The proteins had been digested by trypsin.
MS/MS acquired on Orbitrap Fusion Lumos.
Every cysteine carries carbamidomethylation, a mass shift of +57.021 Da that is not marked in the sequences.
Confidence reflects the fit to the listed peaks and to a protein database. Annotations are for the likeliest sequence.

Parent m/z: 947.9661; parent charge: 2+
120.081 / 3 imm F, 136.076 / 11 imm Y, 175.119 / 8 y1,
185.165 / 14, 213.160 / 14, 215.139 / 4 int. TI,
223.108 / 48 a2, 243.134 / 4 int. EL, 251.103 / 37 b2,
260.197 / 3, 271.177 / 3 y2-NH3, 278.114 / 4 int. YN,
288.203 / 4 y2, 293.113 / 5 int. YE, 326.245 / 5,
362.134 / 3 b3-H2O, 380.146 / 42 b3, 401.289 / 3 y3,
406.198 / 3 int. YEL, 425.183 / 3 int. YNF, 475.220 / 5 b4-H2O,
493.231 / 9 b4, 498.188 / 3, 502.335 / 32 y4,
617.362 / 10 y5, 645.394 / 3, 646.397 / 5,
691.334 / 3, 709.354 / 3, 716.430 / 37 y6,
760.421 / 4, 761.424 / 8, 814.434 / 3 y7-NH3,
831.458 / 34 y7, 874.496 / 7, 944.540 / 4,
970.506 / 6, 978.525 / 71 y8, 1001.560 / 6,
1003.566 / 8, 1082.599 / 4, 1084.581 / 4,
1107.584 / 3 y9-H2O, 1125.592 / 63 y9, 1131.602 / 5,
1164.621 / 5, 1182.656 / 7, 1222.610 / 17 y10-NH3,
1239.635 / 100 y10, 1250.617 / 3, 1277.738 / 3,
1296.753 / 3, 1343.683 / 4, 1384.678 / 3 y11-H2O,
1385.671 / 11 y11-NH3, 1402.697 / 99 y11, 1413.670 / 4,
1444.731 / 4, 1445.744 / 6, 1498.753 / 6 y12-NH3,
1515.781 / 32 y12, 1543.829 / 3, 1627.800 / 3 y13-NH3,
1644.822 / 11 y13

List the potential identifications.
SYELYNFFDVDTIIR
Posterior probability: 99%

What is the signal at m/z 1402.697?
The signal at m/z 1402.697 corresponds to y11, namely the last 11 residues (YNFFDVDTIIR), charge 1+.

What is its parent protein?
Purine nucleoside phosphorylase DeoD-type (deoD_2, A0A5S9I4W0), residues 76 to 90; number of other genes with the same peptide: 1.